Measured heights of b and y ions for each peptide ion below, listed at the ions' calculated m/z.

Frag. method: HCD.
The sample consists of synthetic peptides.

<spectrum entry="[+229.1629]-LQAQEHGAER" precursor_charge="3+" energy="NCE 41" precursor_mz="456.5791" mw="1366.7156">
<mz>175.119 285.143 343.254 375.199 432.220 471.313 542.350 569.279 670.409 698.322 799.451 826.380 897.417</mz>
<rel>71 20 50 13 93 100 49 45 27 16 15 5 4</rel>
<assignment>"y1" "y5^2" "b1" "y3" "y4" "b2" "b3" "y5" "b4" "y6" "b5" "y7" "y8"</assignment>
</spectrum>

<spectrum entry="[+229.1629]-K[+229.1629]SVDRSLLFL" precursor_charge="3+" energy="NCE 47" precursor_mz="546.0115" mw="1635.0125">
<mz>132.102 279.170 294.218 337.734 387.268 444.781 522.832 566.348 592.370 622.890 679.432 748.472 888.555 962.567 1049.599</mz>
<rel>18 32 9 13 21 100 24 11 4 15 4 26 9 4 7</rel>
<assignment>"y1" "y2" "b1^2" "b2^2" "b3^2" "b4^2" "b5^2" "b6^2" "y5" "b7^2" "b8^2" "y6" "b4" "y8" "y9"</assignment>
</spectrum>

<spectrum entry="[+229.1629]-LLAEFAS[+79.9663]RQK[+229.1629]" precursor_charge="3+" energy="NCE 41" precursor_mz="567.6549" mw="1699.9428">
<mz>330.721 343.254 376.276 456.338 504.334 527.375 656.418 803.486 874.524</mz>
<rel>6 93 78 67 42 70 100 19 4</rel>
<assignment>"y3^2" "b1" "y1" "b2" "y2" "b3" "b4" "b5" "b6"</assignment>
</spectrum>

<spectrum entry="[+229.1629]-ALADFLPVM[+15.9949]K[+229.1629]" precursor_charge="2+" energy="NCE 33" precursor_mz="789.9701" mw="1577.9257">
<mz>301.207 376.276 414.291 485.328 523.311 600.355 719.432 747.424 832.516 860.508 979.585 1056.629 1094.612 1165.649</mz>
<rel>57 32 54 32 11 100 64 46 14 61 11 7 4 4</rel>
<assignment>"b1" "y1" "b2" "b3" "y2" "b4" "y4" "b5" "y5" "b6" "y6" "b8" "y7" "y8"</assignment>
</spectrum>

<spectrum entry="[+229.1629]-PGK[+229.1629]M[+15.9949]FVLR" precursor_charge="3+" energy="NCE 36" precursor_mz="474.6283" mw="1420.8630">
<mz>175.119 288.203 371.255 384.244 387.271 444.772 518.307 534.340 567.841 624.383</mz>
<rel>100 5 43 4 4 20 22 9 13 10</rel>
<assignment>"y1" "y2" "b3^2" "b2" "y3" "b4^2" "b5^2" "y4" "b6^2" "b7^2"</assignment>
</spectrum>

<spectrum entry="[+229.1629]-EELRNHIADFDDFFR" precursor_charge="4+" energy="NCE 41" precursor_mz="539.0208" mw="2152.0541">
<mz>175.119 322.187 336.852 359.213 374.547 379.224 436.245 436.568 469.256 488.255 504.775 561.317 584.283 596.835 601.339 654.349 699.310 757.441 785.397 842.910 846.378 871.484 961.405 1008.542 1032.442</mz>
<rel>18 14 3 5 1 14 33 6 35 14 100 8 25 5 3 30 16 1 1 1 9 3 6 1 5</rel>
<assignment>"y1" "y2" "b6^3" "b1" "b7^3" "b4^2" "b5^2" "b9^3" "y3" "b2" "b6^2" "b7^2" "y4" "b8^2" "b3" "b9^2" "y5" "b4" "b11^2" "b12^2" "y6" "b5" "y7" "b6" "y8"</assignment>
</spectrum>

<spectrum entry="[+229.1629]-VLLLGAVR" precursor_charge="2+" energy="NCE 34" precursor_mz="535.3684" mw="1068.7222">
<mz>175.119 258.169 274.187 329.239 345.224 402.246 442.323 515.330 555.407 628.414 668.491 725.512 741.498 796.549 895.618</mz>
<rel>100 2 3 52 2 7 22 9 20 8 8 18 23 27 10</rel>
<assignment>"y1" "y5^2" "y2" "b1" "y3" "y4" "b2" "y5" "b3" "y6" "b4" "b5" "y7" "b6" "b7"</assignment>
</spectrum>

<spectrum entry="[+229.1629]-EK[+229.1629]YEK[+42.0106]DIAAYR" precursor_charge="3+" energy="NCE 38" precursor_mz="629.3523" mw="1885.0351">
<mz>175.119 338.182 358.739 359.213 409.219 440.271 480.257 504.792 589.845 593.341 647.358 703.900 708.367 739.419 764.422 774.937 856.469 878.473 1007.516 1170.579</mz>
<rel>45 4 8 13 4 7 13 17 10 58 100 21 9 27 6 11 8 12 4 4</rel>
<assignment>"y1" "y2" "b2^2" "b1" "y3" "b3^2" "y4" "b4^2" "b5^2" "y5" "b6^2" "b7^2" "y6" "b8^2" "y10^2" "b9^2" "b10^2" "y7" "y8" "y9"</assignment>
</spectrum>

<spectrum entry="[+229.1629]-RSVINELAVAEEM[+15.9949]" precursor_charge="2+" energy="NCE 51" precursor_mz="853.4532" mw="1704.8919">
<mz>166.053 295.096 386.271 464.774 473.303 521.316 556.835 572.372 685.456 799.499 928.541 1041.625 1112.662</mz>
<rel>54 3 25 100 7 24 11 9 10 21 32 6 4</rel>
<assignment>"y1" "y2" "b1" "b6^2" "b2" "b7^2" "b8^2" "b3" "b4" "b5" "b6" "b7" "b8"</assignment>
</spectrum>

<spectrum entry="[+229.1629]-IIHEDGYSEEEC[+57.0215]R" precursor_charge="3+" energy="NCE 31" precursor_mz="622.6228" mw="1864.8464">
<mz>175.119 297.202 335.150 343.254 361.724 419.237 447.748 456.338 464.192 529.279 572.795 593.235 593.397 637.317 701.838 722.277 809.309 894.488 972.373 1029.394 1057.552 1144.421 1273.464</mz>
<rel>13 84 26 12 46 100 94 62 12 26 20 30 32 13 14 28 100 6 20 52 5 42 13</rel>
<assignment>"y1" "b3^2" "y2" "b1" "b4^2" "b5^2" "b6^2" "b2" "y3" "b7^2" "b8^2" "y4" "b3" "b9^2" "b10^2" "y5" "y6" "b6" "y7" "y8" "b7" "y9" "y10"</assignment>
</spectrum>